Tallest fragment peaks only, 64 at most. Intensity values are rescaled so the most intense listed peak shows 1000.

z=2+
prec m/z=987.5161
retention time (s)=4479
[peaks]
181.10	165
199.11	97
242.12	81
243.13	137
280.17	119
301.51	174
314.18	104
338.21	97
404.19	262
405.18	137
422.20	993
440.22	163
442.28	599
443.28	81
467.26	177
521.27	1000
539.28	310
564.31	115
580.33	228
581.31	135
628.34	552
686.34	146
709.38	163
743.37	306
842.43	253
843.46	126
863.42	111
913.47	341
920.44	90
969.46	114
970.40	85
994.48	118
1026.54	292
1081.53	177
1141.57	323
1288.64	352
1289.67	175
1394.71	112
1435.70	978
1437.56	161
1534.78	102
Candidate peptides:
* (fo)-VNPTVFFDIAVDGEPLGR (strong)
Chemical formula: C90H136N22O28 | Calculated mass: 1972.9894 Da | Precursor mass error: +14.3 ppm | Cleavages seen: 11 of 17 | Taxon: Homo sapiens | Neutral mass: 1973.018 Da | Order not shown by the fragments: V1-N2, P3-T4, G13-E14, P15-R18
Ion assignments: {"int PT-H2O": 181.10, "int PT": 199.11, "b2": 242.12, "b4-H2O": 422.20, "b4": 440.22, "y4": 442.28, "b5-H2O": 521.27, "b5": 539.28, "y6": 628.34, "b6": 686.34, "y7": 743.37, "y8": 842.43, "y9": 913.47, "y10": 1026.54, "y11": 1141.57, "y12": 1288.64, "y13": 1435.70, "y14": 1534.78}

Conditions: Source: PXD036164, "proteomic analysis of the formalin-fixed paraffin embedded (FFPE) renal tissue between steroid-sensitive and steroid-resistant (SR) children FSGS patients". Source species: Homo sapiens. Experimental condition: material: kidney biopsy, formalin-fixed paraffin-embedded; clinical group: focal segmental glomerulosclerosis (children). Digestion of the proteins employed trypsin. Acquisition: HCD on Q Exactive HF.